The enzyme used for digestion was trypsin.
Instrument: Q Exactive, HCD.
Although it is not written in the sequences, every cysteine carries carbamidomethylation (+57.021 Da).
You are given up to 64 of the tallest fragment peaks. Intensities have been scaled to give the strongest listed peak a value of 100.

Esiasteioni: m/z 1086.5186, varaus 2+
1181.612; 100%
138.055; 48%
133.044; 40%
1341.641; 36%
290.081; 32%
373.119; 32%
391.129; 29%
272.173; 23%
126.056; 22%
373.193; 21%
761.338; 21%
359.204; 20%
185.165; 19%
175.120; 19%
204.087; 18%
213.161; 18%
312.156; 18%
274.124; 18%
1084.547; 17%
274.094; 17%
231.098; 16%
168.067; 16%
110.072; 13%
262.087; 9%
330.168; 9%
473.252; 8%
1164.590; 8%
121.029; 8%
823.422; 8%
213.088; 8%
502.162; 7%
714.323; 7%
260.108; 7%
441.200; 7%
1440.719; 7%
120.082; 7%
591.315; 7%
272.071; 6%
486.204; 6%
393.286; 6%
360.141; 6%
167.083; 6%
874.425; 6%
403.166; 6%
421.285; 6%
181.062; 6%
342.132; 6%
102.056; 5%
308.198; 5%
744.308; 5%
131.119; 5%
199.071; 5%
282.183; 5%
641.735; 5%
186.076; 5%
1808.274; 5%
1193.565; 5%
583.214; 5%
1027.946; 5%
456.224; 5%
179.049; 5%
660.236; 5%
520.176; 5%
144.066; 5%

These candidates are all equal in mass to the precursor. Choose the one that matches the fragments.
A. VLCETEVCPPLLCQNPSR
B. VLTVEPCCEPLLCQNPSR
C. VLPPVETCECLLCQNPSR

Select A (VLCETEVCPPLLCQNPSR).

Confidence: very strong, 99%
Peaks accounted for: 102.056 is imm. E | 133.044 is imm. C(cam) | 175.120 is y1 | 185.165 is a2 | 213.161 is b2 | 308.198 is int PPL | 312.156 is int TEV-H2O | 330.168 is int TEV | 342.132 is int ETE-H2O | 359.204 is y3 | 360.141 is int ETE | 373.119 is int CET-H2O | 373.193 is b3 | 391.129 is int CET | 403.166 is int LCE | 421.285 is int PPLL | 456.224 is y4-NH3 | 473.252 is y4 | 486.204 is int EVCP | 520.176 is int CETE | 591.315 is y10++ | 714.323 is b6-H2O | 744.308 is y6-NH3 | 761.338 is y6 | 874.425 is y7 | 1084.547 is y9 | 1164.590 is y10-NH3 | 1181.612 is y10 | 1341.641 is y11 | 1440.719 is y12